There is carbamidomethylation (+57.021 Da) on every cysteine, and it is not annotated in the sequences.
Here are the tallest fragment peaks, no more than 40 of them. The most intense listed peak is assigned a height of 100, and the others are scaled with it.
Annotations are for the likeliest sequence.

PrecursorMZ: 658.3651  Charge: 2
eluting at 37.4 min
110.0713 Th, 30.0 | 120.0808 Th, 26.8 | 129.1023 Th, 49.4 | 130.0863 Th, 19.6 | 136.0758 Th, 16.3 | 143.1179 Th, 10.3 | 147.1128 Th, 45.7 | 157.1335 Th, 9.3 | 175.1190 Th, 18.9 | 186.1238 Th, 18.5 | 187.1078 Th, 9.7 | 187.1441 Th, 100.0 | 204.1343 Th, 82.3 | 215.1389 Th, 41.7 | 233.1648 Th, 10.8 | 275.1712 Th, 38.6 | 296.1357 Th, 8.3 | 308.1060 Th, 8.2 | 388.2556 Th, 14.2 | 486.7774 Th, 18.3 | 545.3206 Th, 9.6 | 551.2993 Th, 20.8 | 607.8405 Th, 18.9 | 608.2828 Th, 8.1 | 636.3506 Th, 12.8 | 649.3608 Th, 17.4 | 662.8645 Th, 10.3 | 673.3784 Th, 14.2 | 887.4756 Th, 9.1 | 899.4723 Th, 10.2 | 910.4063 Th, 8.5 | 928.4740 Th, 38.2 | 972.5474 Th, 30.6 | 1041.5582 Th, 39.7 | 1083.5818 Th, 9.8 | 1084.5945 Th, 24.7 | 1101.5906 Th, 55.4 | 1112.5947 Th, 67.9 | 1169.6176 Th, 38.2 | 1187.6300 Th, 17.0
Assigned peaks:
- y1, 147.1128
- y2, 204.1343
- y3, 275.1712
- y4, 388.2556
- y9, 972.5474
- y9(2+), 486.7774
- y10, 1101.5906
- y10(2+), 551.2993
- y11(2+), 607.8405
- b2, 215.1389
- b8, 928.4740
- b9, 1041.5582
- b10, 1112.5947
- b11, 1169.6176
- y1-H2O, 129.1023
- y1-NH3, 130.0863
- y2-H2O, 186.1238
- y2-NH3, 187.1078
- y10-H2O, 1083.5818
- a2, 187.1441
- a10, 1084.5945
- p-H2O(2+), 649.3608
Best candidate: TLEGLREELAGK, secure
Molecular formula: C56H98N16O20; Calculated mass: 1314.7143 Da; Precursor error: +1.0 ppm; Intensity explained: 77%; Backbone bonds with an ion: 7 of 11; Observed mass: 1314.716 Da

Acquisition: Proteolysis: trypsin. Instrument: Orbitrap Exploris 480; fragmentation: HCD.